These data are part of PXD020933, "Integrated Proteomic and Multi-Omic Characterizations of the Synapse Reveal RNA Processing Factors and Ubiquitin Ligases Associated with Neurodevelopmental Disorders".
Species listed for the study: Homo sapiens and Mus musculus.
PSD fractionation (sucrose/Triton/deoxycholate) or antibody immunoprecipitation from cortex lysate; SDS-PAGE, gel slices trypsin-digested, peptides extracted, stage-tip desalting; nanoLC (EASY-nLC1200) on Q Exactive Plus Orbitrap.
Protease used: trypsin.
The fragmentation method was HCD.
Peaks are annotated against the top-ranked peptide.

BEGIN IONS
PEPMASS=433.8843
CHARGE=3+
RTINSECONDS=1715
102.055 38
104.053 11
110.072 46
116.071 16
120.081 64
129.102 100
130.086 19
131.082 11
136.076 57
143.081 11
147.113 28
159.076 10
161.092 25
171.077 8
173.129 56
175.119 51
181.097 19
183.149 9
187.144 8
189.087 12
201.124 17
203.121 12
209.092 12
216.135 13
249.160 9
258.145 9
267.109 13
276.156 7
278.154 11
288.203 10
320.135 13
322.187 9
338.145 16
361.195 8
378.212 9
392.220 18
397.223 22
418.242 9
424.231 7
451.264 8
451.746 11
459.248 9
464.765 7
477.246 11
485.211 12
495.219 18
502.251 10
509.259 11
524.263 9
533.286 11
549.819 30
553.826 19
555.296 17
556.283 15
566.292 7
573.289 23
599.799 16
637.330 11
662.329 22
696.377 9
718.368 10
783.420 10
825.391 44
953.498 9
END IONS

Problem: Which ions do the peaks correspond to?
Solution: imm. E (102.055), imm. M (104.053), imm. Y (136.076), a2 (161.092), b2-H2O (171.077), y1 (175.119), b2 (189.087), y2 (288.203), y7 2+ (477.246), y4 (533.286), y9 2+ (556.283), y10 2+ (599.799), y5 (662.329), y6 (825.391)

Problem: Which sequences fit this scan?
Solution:
* TSASKYENMIR: confident, 99%
Likely also present: HEAFETDFTVHKDR, charge 4, m/z 433.71; its peaks: b2 (267.109), b3 (338.145), y3 (418.242), b4 (485.211), y4 (555.296)